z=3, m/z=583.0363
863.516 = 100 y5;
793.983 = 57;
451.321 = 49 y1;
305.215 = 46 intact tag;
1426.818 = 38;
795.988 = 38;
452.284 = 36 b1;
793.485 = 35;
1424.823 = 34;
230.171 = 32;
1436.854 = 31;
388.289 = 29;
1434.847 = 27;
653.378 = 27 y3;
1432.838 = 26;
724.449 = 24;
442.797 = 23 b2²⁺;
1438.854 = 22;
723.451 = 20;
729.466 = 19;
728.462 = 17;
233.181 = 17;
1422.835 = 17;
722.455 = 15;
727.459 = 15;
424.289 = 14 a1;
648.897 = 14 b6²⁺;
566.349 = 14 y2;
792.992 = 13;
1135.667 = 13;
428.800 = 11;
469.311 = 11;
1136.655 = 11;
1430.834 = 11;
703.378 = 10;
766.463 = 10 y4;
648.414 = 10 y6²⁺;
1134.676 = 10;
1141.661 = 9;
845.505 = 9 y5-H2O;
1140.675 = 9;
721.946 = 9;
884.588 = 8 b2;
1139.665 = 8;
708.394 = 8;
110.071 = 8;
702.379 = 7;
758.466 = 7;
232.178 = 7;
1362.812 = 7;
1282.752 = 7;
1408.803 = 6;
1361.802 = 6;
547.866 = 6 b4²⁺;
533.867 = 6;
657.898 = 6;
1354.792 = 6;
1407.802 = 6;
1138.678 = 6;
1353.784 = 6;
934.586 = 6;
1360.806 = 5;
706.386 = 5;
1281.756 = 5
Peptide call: (+304.21)-FK(+304.21)PLSDK(+304.21)
How sure: 99%
Mods: a TMTpro tag on the N-terminus, a TMTpro tag on K2 and a TMTpro tag on K7 | Formula: C63[13C]21H138N12[15N]6O20 | Monoisotopic mass: 1746.0861 Da | Mass error: +0.5 ppm | Intensity explained: 33% | Bonds covered: 6 of 6 | From protein: Replication factor C subunit 4 (RFC4, P35249) | Neutral mass: 1746.087 Da

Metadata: Sample species: Homo sapiens. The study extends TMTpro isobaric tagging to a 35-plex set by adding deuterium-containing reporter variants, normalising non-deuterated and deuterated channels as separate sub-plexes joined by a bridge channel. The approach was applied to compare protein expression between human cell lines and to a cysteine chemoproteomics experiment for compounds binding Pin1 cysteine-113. Sample conditions: material: cells. Enzyme used for proteolysis: trypsin. Fragmentation was done with HCD.